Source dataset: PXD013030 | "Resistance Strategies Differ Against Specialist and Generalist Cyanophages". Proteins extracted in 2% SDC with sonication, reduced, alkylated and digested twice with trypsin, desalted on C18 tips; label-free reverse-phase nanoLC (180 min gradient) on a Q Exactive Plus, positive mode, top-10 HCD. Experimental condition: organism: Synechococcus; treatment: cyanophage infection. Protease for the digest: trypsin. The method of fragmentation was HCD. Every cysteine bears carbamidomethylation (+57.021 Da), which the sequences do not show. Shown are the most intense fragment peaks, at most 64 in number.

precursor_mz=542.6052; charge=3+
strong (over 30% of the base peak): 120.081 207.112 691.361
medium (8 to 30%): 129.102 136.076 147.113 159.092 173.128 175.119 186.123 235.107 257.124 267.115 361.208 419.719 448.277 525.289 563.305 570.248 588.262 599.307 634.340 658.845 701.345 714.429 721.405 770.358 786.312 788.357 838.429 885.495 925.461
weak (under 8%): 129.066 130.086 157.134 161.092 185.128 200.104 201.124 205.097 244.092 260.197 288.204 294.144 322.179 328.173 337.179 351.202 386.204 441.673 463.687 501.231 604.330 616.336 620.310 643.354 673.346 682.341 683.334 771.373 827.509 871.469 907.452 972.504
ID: GKAEDSISFGADSTLK
Match probability: 0.99
Close rivals: -
Mods: none | Bonds covered: 12 of 15
Matched peaks: [(147.113, "y1"), (260.197, "y2"), (448.277, "y4"), (563.305, "y5"), (634.340, "y6"), (691.361, "y7"), (838.429, "y8"), (419.719, "y8++"), (925.461, "y9"), (186.123, "b2"), (386.204, "b4"), (501.231, "b5"), (588.262, "b6"), (701.345, "b7"), (129.102, "y1-H2O"), (130.086, "y1-NH3"), (616.336, "y6-H2O"), (673.346, "y7-H2O"), (337.179, "y7-H2O++"), (907.452, "y9-H2O"), (120.081, "b3-H2O++"), (570.248, "b6-H2O"), (683.334, "b7-H2O"), (129.066, "int(GA)"), (173.128, "int(SI-CO)"), (201.124, "int(SI)"), (205.097, "int(FG)"), (207.112, "int(SF-CO)"), (235.107, "int(SF)"), (244.092, "int(GAD)")]